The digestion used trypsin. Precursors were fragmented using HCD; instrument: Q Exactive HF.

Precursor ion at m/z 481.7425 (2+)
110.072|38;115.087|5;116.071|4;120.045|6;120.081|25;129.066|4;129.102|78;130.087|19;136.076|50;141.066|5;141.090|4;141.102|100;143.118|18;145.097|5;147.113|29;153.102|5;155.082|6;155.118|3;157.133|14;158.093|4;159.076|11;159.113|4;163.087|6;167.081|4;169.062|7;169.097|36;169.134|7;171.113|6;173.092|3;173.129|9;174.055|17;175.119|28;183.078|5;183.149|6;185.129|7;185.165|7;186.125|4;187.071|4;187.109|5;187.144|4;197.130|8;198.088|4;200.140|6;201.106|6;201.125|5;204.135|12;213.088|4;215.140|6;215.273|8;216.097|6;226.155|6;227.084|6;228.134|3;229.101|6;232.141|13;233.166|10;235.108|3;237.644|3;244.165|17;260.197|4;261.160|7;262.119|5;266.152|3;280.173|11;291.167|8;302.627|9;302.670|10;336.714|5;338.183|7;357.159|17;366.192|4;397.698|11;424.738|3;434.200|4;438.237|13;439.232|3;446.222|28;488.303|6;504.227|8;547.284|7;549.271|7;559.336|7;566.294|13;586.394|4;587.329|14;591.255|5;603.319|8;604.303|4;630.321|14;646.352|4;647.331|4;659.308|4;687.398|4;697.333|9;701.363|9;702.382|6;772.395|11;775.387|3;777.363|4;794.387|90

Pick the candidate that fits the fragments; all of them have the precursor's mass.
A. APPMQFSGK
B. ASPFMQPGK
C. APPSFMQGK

Chosen: A (APPMQFSGK). The b and y ions that match come to 11 for A, 4 for B and 8 for C.

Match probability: 99%
Assigned peaks:
- immonium F, 120.081
- y1-H2O, 129.102
- y1-NH3, 130.087
- a2, 141.102
- y1, 147.113
- b2, 169.097
- y2-H2O, 186.125
- y2-NH3, 187.109
- y2, 204.135
- b3, 266.152
- y3, 291.167
- int. PMQ, 357.159
- y7 2+, 397.698
- y4, 438.237
- y8 2+, 446.222
- int. PMQF, 504.227
- y5-NH3, 549.271
- y5, 566.294
- y6, 697.333
- y7-NH3, 777.363
- y7, 794.387